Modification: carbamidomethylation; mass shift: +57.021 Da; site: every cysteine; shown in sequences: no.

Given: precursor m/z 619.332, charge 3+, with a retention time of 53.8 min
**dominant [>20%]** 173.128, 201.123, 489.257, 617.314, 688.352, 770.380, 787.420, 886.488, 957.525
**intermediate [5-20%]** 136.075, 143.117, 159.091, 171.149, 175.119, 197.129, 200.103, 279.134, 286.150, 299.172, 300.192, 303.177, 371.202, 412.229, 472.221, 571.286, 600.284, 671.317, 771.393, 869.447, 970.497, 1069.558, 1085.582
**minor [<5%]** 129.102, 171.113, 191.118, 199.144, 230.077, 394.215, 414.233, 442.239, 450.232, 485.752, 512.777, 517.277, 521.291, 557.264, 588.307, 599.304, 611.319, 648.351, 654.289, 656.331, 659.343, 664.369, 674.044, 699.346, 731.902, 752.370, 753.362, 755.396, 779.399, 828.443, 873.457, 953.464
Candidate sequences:
  SLVNDK[GG]QAVVAQWQR: very high
Calculated monoisotopic mass: 1854.9700 Da | Intensity explained: 82% | Bond coverage: 13 of 14 | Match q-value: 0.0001 | Species: Mus musculus | Observed mass: 1854.974 Da
Assigned peaks:
int(AV-CO): 143.117
imm. W: 159.091
int(AV): 171.113
int(VV-CO): 171.149
a2: 173.128
y1: 175.119
int(VV): 199.144
int(QA): 200.103
b2: 201.123
int(ND): 230.077
y2-NH3: 286.150
int(QAV): 299.172
b3: 300.192
y2: 303.177
int(K[GG]Q): 371.202
y6^2: 394.215
b4: 414.233
int(K[GG]QA): 442.239
b7^2: 450.232
b8^2: 485.752
y3: 489.257
int(DK[GG]QA): 557.264
int(VNDK[GG]): 571.286
y4-H2O: 599.304
y4-NH3: 600.284
y4: 617.314
y10^2: 664.369
y5: 688.352
b6: 771.393
y6: 787.420
y7: 886.488
b8-NH3: 953.464
y8: 957.525
b8: 970.497
b9: 1069.558
y9: 1085.582

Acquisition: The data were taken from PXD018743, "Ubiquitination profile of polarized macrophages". The sample originates from Mus musculus. Urea lysis, DTT reduction, iodoacetamide alkylation, trypsin digestion, C18 desalting, K-ε-GG antibody enrichment (PTMScan); nanoLC on 30 cm C18 column, Q Exactive Plus data-dependent top 10, positive mode. Conditions of this sample: material: macrophages; treatment: vehicle (PBS); extract: K-ε-GG ubiquitin remnant peptide enrichment. The proteins were cleaved with trypsin. Fragmentation technique: HCD.